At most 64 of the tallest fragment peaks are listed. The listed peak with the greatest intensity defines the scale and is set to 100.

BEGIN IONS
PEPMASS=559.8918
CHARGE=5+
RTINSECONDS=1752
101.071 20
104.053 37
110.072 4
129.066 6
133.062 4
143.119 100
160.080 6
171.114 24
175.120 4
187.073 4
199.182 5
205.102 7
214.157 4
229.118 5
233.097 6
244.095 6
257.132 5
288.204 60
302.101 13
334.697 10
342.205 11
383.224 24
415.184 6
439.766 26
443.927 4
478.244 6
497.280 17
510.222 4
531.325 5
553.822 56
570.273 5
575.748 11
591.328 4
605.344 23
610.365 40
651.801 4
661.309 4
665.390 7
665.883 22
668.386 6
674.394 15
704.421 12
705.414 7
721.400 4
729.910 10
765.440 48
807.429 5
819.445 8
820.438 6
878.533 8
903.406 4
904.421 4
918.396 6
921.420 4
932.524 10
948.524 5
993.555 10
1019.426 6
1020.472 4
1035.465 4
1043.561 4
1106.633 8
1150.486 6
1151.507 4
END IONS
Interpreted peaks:
mz,ion
175.120,y1 +R
288.204,y2 +L
531.325,y4 +KD
668.386,y5 +H
334.697,y5(2+)
765.440,y6 +P
383.224,y6(2+)
878.533,y7 +L
439.766,y7(2+)
993.555,y8 +D
497.280,y8(2+)
1106.633,y9 +L
553.822,y9(2+)
610.365,y10(2+) +I
674.394,y11(2+) +Q
171.114,b2 +GL
665.390,y11-18(2+)
665.883,y11-17(2+)
729.910,y12-17(2+)
651.801,b12-18(2+)
143.119,a2
205.102,int. MT-28
229.118,int. LD
233.097,int. MT
244.095,int. DQ
342.205,int. ILD
478.244,int. PHKD
591.328,int. PHKDL
101.071,imm Q
104.053,imm M
110.072,imm H
First choice: GLMTTVHSYTNDQQILDLPHKDLR
Reliability: high
Modified residues: none | Monoisotopic mass: 2794.4072 Da | Precursor error: +5.5 ppm | Share of listed intensity explained: 75% | Bonds covered: 11 of 23 | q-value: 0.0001 | Precursor neutral mass: 2794.423 Da

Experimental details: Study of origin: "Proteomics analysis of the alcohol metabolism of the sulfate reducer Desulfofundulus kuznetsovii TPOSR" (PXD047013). Taxon: Desulfofundulus sp. TPOSR. The sample: strain: TPOSR (DSM 110707); genome: GCF_011393055.1; material: cells; treatment: lactate (20 mM) as electron donor; time: mid-exponential phase. The digest was prepared with trypsin. Instrument: Orbitrap Exploris 480, HCD.